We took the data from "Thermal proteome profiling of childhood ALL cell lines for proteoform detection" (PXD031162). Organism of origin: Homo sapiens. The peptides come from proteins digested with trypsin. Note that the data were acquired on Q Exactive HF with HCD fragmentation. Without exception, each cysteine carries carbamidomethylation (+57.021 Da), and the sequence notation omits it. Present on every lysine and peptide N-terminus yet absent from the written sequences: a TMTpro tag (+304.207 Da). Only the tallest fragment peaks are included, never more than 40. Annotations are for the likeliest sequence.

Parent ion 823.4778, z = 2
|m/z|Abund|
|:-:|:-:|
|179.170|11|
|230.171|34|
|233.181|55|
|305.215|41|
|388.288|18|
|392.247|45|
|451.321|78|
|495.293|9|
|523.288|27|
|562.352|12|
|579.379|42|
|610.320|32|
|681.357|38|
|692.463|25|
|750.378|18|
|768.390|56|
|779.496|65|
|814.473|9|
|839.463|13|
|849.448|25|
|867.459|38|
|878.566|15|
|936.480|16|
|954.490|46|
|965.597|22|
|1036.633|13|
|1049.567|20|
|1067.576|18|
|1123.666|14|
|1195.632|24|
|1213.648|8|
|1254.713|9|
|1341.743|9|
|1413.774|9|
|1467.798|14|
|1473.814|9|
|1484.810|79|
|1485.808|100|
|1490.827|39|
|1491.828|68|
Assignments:
- 451.32: y1
- 779.50: y4
- 768.39: b5
- 954.49: b7
- 392.25: b1
- 579.38: y2
- 305.22: cleaved tag
- 681.36: b4
- 867.46: b6
- 610.32: b3
- 523.29: b2
- 692.46: y3
- 849.45: b6-H2O
- 1195.63: b9
- 965.60: y6
- 1049.57: b8-H2O
- 750.38: b5-H2O
- 1067.58: b8
- 936.48: b7-H2O
- 878.57: y5
- 1123.67: y8
- 1036.63: y7
- 839.46: a6
- 562.35: y2-NH3
- 495.29: a2
- 1254.71: y9
- 814.47: parent-H2O^2+
Assignment: SMSASVSLQK (confidence 99%)
Modified residues: only the fixed ones
Theoretical neutral mass: 1644.9366 Da
Error: +2.7 ppm
Share of listed intensity explained: 63%
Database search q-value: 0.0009
From protein: Kinetochore-associated protein 1 (KNTC1, P50748)
Protein positions: 590-599
Species: Homo sapiens
Neutral mass: 1644.941 Da
Peptide ends: one end was not made by the enzyme
Stretches of unproven order: none